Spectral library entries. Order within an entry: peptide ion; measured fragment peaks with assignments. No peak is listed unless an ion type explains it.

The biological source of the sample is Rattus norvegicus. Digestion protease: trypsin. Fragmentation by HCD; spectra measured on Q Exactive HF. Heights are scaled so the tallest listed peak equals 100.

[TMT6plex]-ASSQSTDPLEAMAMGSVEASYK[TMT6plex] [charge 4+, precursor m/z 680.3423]
102.056 11 immonium E
104.053 15 immonium M
136.076 23 immonium Y
183.149 19 int PL-CO
211.145 14 int PL
230.171 26 whole tag
340.187 26 int PLE
376.276 100 y(1)
411.224 14 int PLEA
475.271 11 b(3)
539.341 50 y(2)
603.327 32 b(4)
613.301 11 int PLEAMA
626.373 68 y(3)
672.347 8 b(5)-H2O
690.362 13 b(5)
697.410 43 y(4)
791.417 11 b(6)
808.445 12 y(5)-H2O
826.453 37 y(5)
888.426 18 b(7)-H2O
906.438 96 b(7)
925.528 8 y(6)
1069.576 14 y(8)
ID confidence: very strong